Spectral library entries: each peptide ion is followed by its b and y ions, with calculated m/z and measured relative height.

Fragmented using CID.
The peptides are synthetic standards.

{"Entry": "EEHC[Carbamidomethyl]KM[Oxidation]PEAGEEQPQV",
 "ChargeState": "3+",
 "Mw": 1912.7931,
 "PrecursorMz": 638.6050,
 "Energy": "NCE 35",
 "masses": [246.1448, 259.0925, 278.5946, 343.1976, 396.1514, 416.1598, 471.2562, 529.2075, 556.1820, 564.7261, 593.2368, 600.2988, 657.7581, 679.8165, 684.2770, 722.2794, 729.3414, 759.8318, 786.3087, 786.3629, 828.3613, 831.3124, 834.8351, 857.4000, 892.8826, 898.8644, 928.3652, 986.4425, 1057.4077, 1083.4952, 1128.4448, 1185.4663, 1314.5089, 1443.5515],
 "heights": [1, 1, 1, 16, 1, 1, 1, 1, 1, 1, 1, 6, 1, 1, 1, 4, 1, 1, 100, 100, 1, 1, 3, 1, 1, 14, 1, 1, 1, 1, 1, 1, 1, 1],
 "ann": ["y2", "b2", "b4²⁺", "y3", "b3", "b6²⁺", "y4", "b8²⁺", "b4", "b9²⁺", "b10²⁺", "y5", "b11²⁺", "y12²⁺", "b5", "b12²⁺", "y6", "y13²⁺", "b13²⁺", "y7", "y14²⁺", "b6", "b14²⁺", "y8", "y15²⁺", "b15²⁺", "b7", "y9", "b8", "y10", "b9", "b10", "b11", "b12"]}

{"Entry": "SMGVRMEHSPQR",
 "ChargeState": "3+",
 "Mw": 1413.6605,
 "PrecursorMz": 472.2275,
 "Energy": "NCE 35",
 "masses": [152.0924, 175.1190, 200.6188, 219.0798, 244.1348, 266.1390, 276.1013, 312.6642, 375.1697, 396.1806, 400.2303, 442.7058, 464.7100, 487.2623, 508.2260, 520.7563, 531.2708, 556.7524, 570.2905, 598.8013, 620.7817, 624.3212, 662.3113, 664.3215, 753.3638, 791.3539, 928.4128, 1015.4448, 1040.5054],
 "heights": [1, 3, 3, 5, 1, 1, 1, 3, 1, 1, 18, 2, 11, 13, 20, 3, 1, 2, 2, 100, 3, 3, 3, 4, 1, 4, 1, 1, 1],
 "ann": ["y2²⁺", "y1", "y3²⁺", "b2", "y4²⁺", "b5²⁺", "b3", "y5²⁺", "b4", "b7²⁺", "y3", "y7²⁺", "b8²⁺", "y4", "b9²⁺", "y8²⁺", "b5", "b10²⁺", "y9²⁺", "y10²⁺", "b11²⁺", "y5", "b6", "y11²⁺", "y6", "b7", "b8", "b9", "y8"]}

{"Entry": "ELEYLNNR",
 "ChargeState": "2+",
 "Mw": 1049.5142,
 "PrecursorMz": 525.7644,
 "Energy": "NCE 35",
 "masses": [175.1190, 243.1339, 258.6481, 289.1619, 340.1797, 372.1765, 403.2048, 404.7010, 516.2889, 535.2399, 648.3239, 679.3522, 762.3668, 808.3948, 876.4098, 921.4789],
 "heights": [1, 6, 1, 9, 3, 5, 65, 12, 100, 2, 6, 40, 2, 16, 1, 1],
 "ann": ["y1", "b2", "y4²⁺", "y2", "y5²⁺", "b3", "y3", "y6²⁺", "y4", "b4", "b5", "y5", "b6", "y6", "b7", "y7"]}

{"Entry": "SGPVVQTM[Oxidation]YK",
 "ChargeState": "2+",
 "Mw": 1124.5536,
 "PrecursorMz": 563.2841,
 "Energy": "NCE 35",
 "masses": [393.1967, 440.2504, 457.2115, 519.7681, 558.2592, 568.3090, 669.3566, 686.3178, 785.3862, 816.3920, 884.4546, 979.4553, 981.5074, 1038.5288],
 "heights": [1, 46, 11, 9, 1, 9, 14, 100, 89, 5, 14, 6, 4, 1],
 "ann": ["y6²⁺", "b5", "y3", "y9²⁺", "y4", "b6", "b7", "y5", "y6", "b8", "y7", "b9", "y8", "y9"]}